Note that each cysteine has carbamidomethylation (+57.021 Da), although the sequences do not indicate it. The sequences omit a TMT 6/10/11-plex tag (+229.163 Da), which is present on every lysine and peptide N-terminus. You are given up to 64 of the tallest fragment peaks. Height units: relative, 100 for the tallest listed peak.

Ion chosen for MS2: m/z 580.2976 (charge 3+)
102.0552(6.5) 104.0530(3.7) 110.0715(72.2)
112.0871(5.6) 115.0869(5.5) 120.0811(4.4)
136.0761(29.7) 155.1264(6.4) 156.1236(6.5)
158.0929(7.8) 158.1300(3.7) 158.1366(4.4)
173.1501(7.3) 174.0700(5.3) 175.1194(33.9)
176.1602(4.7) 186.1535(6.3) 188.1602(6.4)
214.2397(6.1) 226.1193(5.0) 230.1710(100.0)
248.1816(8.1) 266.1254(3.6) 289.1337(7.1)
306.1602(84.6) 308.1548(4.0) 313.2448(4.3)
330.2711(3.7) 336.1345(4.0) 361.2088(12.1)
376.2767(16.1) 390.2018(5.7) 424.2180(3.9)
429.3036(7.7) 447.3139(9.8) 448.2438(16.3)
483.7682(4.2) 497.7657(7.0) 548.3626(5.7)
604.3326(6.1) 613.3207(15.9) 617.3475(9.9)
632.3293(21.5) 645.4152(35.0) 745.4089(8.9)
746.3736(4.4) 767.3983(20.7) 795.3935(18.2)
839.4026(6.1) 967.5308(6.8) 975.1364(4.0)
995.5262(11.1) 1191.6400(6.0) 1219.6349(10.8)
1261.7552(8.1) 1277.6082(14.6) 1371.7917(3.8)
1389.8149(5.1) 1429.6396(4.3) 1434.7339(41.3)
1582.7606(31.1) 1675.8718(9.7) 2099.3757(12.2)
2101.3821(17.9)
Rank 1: CCSKPQVDMR, confident
Elemental formula: C65[13C]8H125N19[15N]2O21S3
Calculated monoisotopic mass: 1737.8730 Da
Mass error: -1.2 ppm
Matched intensity: 31%
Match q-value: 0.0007
Species: Homo sapiens
Neutral mass: 1737.871 Da
Fragment ions: 104.05 -> imm M, 112.09 -> imm R-17, 158.09 -> y1-17, 175.12 -> y1, 230.17 -> cleaved tag, 289.13 -> y2-17, 306.16 -> y2, 390.20 -> b1, 497.77 -> b4^2, 1191.64 -> a6, 1219.63 -> b6

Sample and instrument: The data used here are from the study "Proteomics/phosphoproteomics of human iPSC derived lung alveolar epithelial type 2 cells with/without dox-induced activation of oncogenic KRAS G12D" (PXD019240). The origin of the sample is Homo sapiens. Sample conditions: strain: iPSC line with NKX2-1 GFP and SFTPC tdTomato reporters; material: iPSC-derived alveolar epithelial type 2 cells; genotype: doxycycline-inducible KRAS G12D in AAVS1; extract: whole proteome; tmt mix: doxycycline vs vehicle. Protease for the digest: trypsin. The data come from Q Exactive HF-X. Fragments with a clear isotope pattern were recalculated as singly charged ions.